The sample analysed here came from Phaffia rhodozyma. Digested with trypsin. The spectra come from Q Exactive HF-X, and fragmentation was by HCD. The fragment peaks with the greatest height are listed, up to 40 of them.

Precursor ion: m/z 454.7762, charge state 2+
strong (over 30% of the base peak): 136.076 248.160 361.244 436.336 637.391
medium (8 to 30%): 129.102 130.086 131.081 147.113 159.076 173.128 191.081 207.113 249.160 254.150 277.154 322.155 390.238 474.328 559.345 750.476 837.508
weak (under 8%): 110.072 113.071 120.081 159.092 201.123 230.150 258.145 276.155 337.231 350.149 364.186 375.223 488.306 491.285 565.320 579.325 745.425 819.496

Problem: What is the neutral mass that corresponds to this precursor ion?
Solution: It comes to 907.538 Da, via (m/z − 1.00728) × 2.

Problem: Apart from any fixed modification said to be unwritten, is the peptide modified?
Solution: No reportable modification.

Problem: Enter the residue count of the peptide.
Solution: 8 residues.

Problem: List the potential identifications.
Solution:
1) ASLYILTK [high, 99%]

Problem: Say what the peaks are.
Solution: y5 637.391 | Y immonium 136.076 | y2 248.160 | y3 361.244 | y4 474.328 | int(LY) 277.154 | y6 750.476 | a2 131.081 | b2 159.076 | int(LY-CO) 249.160 | int(SL-CO) 173.128 | y1 147.113 | int(LYI) 390.238 | y7 837.508 | b3-H2O 254.150 | y1-H2O 129.102 | y1-NH3 130.086 | int(SLY) 364.186 | int(SL) 201.123 | y2-H2O 230.150 | int(YILT) 491.285 | y7-H2O 819.496
Looks chimeric with: YWALVEK (2+), giving y2 276.155 | b2 350.149 | y3 375.223 | y4 488.306 | y5 559.345 | y6 745.425